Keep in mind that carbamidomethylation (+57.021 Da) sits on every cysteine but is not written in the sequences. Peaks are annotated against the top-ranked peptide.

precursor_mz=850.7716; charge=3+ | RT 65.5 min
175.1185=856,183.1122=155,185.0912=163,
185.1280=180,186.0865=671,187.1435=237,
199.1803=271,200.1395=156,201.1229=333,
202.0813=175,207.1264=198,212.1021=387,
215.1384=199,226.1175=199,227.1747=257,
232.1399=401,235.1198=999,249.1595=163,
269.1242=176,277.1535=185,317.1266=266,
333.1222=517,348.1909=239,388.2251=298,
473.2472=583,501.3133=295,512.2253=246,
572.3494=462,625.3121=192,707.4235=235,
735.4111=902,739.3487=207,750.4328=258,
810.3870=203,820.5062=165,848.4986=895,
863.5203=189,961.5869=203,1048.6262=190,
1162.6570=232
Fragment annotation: 235.1198 is PH internal; 735.4111 is y6; 848.4986 is y7; 175.1185 is y1; 186.0865 is b2; 333.1222 is b3; 572.3494 is y5; 232.1399 is y2; 201.1229 is SI internal; 388.2251 is y3; 501.3133 is y4; 199.1803 is II-CO internal; 227.1747 is II internal; 512.2253 is PHYN internal; 348.1909 is IYA internal; 1162.6570 is y10; 739.3487 is PHYNLN internal; 961.5869 is y8; 625.3121 is PHYNL internal; 277.1535 is IY internal; 185.1280 is AL internal; 269.1242 is b3-CH4SO; 202.0813 is NS internal; 249.1595 is IY-CO internal; 183.1122 is SI-H2O internal
Suggested sequence: NAM(+15.99)FVPHYNLNANSIIYALK(+27.99)GR (prob. 45%); else NAM(+15.99)FVPHYNLNANSILYALK(+27.99)GR (prob. 45%); else anything else (prob. 10%)
I/L variants: identical fragment masses.
Precursor neutral mass: 2549.293 Da

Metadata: Digestion: trypsin. Fragmentation | HCD.